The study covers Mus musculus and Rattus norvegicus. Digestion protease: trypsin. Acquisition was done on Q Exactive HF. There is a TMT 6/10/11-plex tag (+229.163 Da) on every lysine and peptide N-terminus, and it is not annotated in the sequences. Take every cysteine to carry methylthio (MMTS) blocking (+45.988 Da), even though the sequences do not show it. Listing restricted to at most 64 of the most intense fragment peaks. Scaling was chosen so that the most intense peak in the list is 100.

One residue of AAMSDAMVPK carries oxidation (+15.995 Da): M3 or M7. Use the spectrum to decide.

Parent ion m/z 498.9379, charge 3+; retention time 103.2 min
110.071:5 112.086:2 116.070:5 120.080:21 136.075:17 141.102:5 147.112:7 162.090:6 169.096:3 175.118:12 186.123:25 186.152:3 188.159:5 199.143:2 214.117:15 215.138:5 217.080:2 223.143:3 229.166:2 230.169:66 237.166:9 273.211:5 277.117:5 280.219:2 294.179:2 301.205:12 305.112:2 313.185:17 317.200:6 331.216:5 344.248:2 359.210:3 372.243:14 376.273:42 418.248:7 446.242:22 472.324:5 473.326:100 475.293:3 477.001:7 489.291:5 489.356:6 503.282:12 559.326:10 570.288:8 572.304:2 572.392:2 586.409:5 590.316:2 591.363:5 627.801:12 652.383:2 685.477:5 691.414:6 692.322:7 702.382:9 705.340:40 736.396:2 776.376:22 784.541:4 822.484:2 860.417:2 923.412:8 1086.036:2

The site that agrees with b3 at 503.282, b5 at 705.340 and b6 at 776.376 is M7 and not M3. The location is M7: AAMSDAM[Oxidation]VPK.

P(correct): 99%
Peak labels: 230.169 is whole tag; 237.166 is y2++; 273.211 is a1; 301.205 is b1; 344.248 is a2; 372.243 is b2; 376.273 is y1; 473.326 is y2; 503.282 is b3; 572.304 is b4-H2O; 572.392 is y3; 590.316 is b4; 705.340 is b5; 776.376 is b6; 923.412 is b7